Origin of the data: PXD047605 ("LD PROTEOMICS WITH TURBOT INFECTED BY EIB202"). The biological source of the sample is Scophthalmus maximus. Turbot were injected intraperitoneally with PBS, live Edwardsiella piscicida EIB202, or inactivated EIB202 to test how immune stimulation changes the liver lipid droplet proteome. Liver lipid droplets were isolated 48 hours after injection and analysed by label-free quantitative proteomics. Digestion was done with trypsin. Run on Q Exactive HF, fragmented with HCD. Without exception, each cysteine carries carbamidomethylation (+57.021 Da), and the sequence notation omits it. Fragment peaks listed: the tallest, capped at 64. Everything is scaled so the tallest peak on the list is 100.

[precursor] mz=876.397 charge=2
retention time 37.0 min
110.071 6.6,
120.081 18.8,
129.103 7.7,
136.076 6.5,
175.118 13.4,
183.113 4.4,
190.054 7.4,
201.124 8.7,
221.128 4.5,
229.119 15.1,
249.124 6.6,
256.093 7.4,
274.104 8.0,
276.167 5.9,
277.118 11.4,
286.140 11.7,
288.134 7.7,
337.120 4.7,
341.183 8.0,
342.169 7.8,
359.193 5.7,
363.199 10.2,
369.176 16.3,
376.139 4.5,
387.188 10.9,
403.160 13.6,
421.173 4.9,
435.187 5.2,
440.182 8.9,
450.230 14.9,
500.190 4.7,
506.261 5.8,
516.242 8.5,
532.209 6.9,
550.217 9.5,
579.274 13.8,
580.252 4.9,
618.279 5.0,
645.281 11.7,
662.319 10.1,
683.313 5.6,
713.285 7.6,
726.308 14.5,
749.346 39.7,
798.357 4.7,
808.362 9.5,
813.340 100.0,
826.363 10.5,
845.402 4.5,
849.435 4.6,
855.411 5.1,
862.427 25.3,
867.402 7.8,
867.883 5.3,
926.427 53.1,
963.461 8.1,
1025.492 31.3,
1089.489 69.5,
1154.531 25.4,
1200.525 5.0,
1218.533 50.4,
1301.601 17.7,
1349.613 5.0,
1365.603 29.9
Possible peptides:
- LDGTFEYISM[Oxidation]ESSTR | confident
Modified residues: oxidation on M10; Molecular formula: C74H114N18O29S; Calculated monoisotopic mass: 1750.7720 Da; Share of listed intensity explained: 78%; Bond coverage: 13 of 14; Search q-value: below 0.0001; Order not shown by the fragments: L1-D2
Annotated peaks: 813.34 = y7, 1089.49 = y9, 926.43 = y8, 1218.53 = y10, 749.35 = y7-CH4SO, 1025.49 = y9-CH4SO, 1365.60 = y11, 1154.53 = y10-CH4SO, 862.43 = y8-CH4SO, 120.08 = immonium F, 1301.60 = y11-CH4SO, 369.18 = b4-H2O, 229.12 = b2, 450.23 = y4, 726.31 = y6, 579.27 = y5, 175.12 = y1, 286.14 = b3, 277.12 = int FE, 387.19 = b4, 826.36 = b7, 363.20 = y3, 440.18 = int FEY, 201.12 = a2, 516.24 = b5-H2O, 274.10 = int DGT, 256.09 = int DGT-H2O, 249.12 = int TF, 136.08 = immonium Y, 276.17 = y2, 359.19 = a4, 867.88 = precursor-NH3^2, 435.19 = int GTFE, 1200.53 = y10-H2O, 421.17 = int DGTF, 221.13 = int TF-CO